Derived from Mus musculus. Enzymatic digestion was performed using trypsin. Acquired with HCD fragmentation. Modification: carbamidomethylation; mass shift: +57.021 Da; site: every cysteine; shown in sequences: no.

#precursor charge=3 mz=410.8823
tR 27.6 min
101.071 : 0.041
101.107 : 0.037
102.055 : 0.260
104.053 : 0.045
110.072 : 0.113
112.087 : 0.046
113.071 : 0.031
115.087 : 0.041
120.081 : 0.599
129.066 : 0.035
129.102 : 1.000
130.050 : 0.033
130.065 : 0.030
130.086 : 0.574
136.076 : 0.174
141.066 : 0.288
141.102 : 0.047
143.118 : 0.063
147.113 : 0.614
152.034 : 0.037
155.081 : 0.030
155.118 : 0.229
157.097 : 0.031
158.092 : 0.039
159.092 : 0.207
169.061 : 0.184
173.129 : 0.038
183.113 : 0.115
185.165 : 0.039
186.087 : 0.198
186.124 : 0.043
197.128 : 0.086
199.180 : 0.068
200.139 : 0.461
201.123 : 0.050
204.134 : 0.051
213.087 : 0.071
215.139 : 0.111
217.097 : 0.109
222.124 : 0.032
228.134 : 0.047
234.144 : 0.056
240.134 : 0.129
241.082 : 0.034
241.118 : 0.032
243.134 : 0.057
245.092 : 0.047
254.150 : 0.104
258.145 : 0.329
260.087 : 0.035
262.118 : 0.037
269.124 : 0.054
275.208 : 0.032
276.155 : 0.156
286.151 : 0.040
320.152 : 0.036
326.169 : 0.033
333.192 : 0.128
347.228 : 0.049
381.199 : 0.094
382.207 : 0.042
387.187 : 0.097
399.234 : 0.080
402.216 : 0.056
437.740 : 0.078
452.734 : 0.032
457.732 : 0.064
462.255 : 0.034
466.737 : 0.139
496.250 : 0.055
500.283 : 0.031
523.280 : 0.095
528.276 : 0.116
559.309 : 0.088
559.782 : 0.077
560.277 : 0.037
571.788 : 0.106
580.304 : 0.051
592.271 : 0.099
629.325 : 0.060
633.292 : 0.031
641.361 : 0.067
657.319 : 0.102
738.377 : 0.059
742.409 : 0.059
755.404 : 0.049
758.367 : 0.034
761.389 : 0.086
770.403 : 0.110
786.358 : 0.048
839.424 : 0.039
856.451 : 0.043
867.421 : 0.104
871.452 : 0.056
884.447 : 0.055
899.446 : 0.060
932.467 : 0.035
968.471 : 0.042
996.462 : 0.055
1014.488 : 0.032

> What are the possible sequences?
ANIERLEEEK, high, 99%

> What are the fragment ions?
[(101.107, "immonium K"), (102.055, "immonium E"), (112.087, "immonium R-NH3"), (129.102, "y1-H2O"), (130.086, "y1-NH3"), (147.113, "y1"), (158.092, "a2"), (169.061, "b2-NH3"), (186.087, "b2"), (258.145, "y2-H2O"), (276.155, "y2"), (387.187, "y3-H2O"), (399.234, "int IER"), (402.216, "y6²⁺"), (457.732, "y7-H2O²⁺"), (466.737, "y7²⁺"), (523.280, "y8²⁺"), (528.276, "int ERLE"), (571.788, "y9-NH3²⁺"), (580.304, "y9²⁺"), (932.467, "y7")]

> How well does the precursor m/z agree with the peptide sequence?
Expected m/z 410.8823; deviation -0.1 ppm.

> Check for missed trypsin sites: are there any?
Missed sites: 1, after R5.